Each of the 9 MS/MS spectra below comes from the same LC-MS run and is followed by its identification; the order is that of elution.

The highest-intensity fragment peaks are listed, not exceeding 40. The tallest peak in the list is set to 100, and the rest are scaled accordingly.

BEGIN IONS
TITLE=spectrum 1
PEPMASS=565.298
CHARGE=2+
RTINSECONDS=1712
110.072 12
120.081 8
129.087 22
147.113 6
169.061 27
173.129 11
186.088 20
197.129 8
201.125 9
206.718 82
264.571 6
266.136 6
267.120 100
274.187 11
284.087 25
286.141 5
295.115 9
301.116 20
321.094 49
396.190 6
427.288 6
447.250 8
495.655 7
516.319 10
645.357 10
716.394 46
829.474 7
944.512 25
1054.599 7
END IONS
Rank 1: GQDIAELEVR, 0.99
Mods: none | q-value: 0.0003 | Measured neutral mass: 1128.581 Da
Peak assignments:
ion	m/z
y2	274.19
y4	516.32
y5	645.36
y6	716.39
y7	829.47
y8	944.51
b2	186.09
b3	301.12
b2-NH3	169.06
b3-NH3	284.09
b4-H2O	396.19

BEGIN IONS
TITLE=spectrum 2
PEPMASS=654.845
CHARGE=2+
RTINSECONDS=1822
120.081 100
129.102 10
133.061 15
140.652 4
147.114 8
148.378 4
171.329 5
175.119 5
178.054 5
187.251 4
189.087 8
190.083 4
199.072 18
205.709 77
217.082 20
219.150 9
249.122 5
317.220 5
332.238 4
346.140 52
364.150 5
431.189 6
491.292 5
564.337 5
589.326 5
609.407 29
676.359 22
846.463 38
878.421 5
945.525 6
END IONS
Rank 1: DTFVGISGTNAVK, 0.99
Mods: none | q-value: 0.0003 | Measured neutral mass: 1307.675 Da
Peak assignments:
ion	m/z
y1	147.11
y3	317.22
y6	589.33
y7	676.36
y9	846.46
y10	945.53
b2	217.08
b3	364.15
b9	878.42
y1-H2O	129.10
b2-H2O	199.07
b3-H2O	346.14
a2	189.09
int TF	249.12
imm(F)	120.08

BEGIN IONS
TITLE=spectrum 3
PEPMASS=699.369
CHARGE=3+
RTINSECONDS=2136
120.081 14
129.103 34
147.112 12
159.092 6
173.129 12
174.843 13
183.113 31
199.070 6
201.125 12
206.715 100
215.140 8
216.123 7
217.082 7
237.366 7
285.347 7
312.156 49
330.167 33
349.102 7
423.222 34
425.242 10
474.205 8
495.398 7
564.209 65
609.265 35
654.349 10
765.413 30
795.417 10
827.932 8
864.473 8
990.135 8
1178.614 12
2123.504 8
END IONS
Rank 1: LSEILSM[Oxidation]KGEQVGSVVFEK, 0.90
Mods: oxidation on M7 | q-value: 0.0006 | Measured neutral mass: 2095.085 Da
Peak assignments:
ion	m/z
y1	147.11
y3	423.22
y7	765.41
y8	864.47
y11	1178.61
b2	201.13
b3	330.17
y1-H2O	129.10
b2-H2O	183.11
b3-H2O	312.16
b4-H2O	425.24
a2	173.13
int SE-H2O	199.07
int SE	217.08
imm(F)	120.08

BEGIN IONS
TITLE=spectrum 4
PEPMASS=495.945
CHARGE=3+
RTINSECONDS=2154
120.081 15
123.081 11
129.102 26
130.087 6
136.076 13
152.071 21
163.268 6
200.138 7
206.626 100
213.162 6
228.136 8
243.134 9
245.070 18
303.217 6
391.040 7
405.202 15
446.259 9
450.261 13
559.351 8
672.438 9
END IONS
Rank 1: QVLTDEQIIEVAK, 0.90
Mods: none | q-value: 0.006 | Measured neutral mass: 1484.813 Da
Peak assignments:
ion	m/z
y4	446.26
y5	559.35
y6	672.44
b2	228.14
y1-H2O	129.10
y1-NH3	130.09
a2	200.14

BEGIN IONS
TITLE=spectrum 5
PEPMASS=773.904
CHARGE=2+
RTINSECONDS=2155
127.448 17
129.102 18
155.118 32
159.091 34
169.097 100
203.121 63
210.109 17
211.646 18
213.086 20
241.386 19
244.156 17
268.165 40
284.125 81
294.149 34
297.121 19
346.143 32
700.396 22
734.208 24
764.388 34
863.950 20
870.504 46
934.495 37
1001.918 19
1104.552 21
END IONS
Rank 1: VMDPAVGLGNSIVM[Oxidation]K, 0.90
Mods: oxidation on M14 | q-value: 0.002 | Measured neutral mass: 1545.793 Da
Peak assignments:
ion	m/z
y2	294.15
y7	764.39
y9	934.50
b3	346.14
y1-H2O	129.10
y7-CH4SO	700.40
y9-CH4SO	870.50
a2	203.12
int PAV	268.17
int DPA	284.13

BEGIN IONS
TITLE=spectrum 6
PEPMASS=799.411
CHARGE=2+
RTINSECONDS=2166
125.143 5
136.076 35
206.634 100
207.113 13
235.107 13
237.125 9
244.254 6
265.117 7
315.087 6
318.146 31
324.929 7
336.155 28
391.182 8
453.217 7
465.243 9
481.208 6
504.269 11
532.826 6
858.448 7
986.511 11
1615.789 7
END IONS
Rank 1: AYTYIGPNTIIEDK, 0.90
Mods: none | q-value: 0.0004 | Measured neutral mass: 1596.807 Da
Peak assignments:
ion	m/z
y3	391.18
y4	504.27
y8(2+)	465.24
y9	986.51
b2	235.11
b3	336.16
b3-H2O	318.15
b4-H2O	481.21
a2	207.11
int YT-CO	237.13
int YT	265.12
imm(Y)	136.08

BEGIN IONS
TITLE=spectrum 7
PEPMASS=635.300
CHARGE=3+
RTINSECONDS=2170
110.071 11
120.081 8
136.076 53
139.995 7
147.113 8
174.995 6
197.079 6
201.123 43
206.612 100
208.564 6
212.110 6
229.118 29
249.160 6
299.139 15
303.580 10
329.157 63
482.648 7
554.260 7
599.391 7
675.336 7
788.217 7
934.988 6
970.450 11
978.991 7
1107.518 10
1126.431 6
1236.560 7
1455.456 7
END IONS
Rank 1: VEYYLEHFEEFDRK, 0.90
Mods: none | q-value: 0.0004 | Measured neutral mass: 1902.878 Da
Peak assignments:
ion	m/z
y1	147.11
y7	970.45
y8	1107.52
y8(2+)	554.26
y9	1236.56
y10(2+)	675.34
b2	229.12
a2	201.12
imm(H)	110.07
imm(F)	120.08
imm(Y)	136.08

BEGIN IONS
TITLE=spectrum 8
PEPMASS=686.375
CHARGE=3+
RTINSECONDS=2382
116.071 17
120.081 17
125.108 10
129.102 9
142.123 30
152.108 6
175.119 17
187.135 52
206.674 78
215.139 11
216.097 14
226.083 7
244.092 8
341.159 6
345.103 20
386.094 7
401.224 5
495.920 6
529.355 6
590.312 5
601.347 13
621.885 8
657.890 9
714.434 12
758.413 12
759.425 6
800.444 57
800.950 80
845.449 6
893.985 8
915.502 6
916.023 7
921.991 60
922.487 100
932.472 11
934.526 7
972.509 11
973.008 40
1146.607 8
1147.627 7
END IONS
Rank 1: LTGGEPTVRPDIYEIIQR, 0.90
Mods: none | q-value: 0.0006 | Measured neutral mass: 2056.103 Da
Peak assignments:
ion	m/z
y1	175.12
y4	529.36
y7	934.53
y9	1146.61
y13(2+)	800.44
y16(2+)	921.99
y17(2+)	972.51
b2	215.14
int TGG	216.10
int GGE-H2O	226.08
int GGE	244.09
y13(2+)+i	800.95
y16(2+)+i	922.49

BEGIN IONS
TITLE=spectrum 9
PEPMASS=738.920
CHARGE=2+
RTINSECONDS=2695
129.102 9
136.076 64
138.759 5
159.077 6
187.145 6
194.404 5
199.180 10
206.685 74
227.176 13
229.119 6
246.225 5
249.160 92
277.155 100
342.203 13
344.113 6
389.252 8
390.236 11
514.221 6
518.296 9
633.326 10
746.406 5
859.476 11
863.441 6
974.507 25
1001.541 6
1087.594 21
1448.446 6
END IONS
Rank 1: YLILDLIDENKK, 0.99
Mods: none | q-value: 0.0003 | Measured neutral mass: 1475.825 Da
Peak assignments:
ion	m/z
y3	389.25
y4	518.30
y5	633.33
y6	746.41
y7	859.48
y8	974.51
y9	1087.59
b2	277.16
b3	390.24
y1-H2O	129.10
a2	249.16
int LI-CO	199.18
int LI	227.18
int LD	229.12
int ILD	342.20
imm(Y)	136.08

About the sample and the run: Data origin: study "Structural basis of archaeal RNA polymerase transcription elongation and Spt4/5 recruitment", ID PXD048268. The sample material stems from Pyrococcus furiosus. Structure-function study of archaeal RNA polymerase and Spt4/5 in Pyrococcus furiosus. Affinity purification-mass spectrometry compared His-tagged RNA polymerase (rpoD-tagged strain) pulldowns with a His-tag-only control strain to identify interacting proteins, four replicates each. Experimental condition: strain: HisOnly; material: His-tag affinity eluate from cell lysate; genotype: plasmid expressing 6xHis-tag only; treatment: pulldown bait: His-tag only (control); time: 12 hours growth; medium: half-strength SME with yeast extract, peptone, pyruvate; setting: 95 °C, anaerobic. The digestion used trypsin. The spectra were recorded on Q Exactive HF.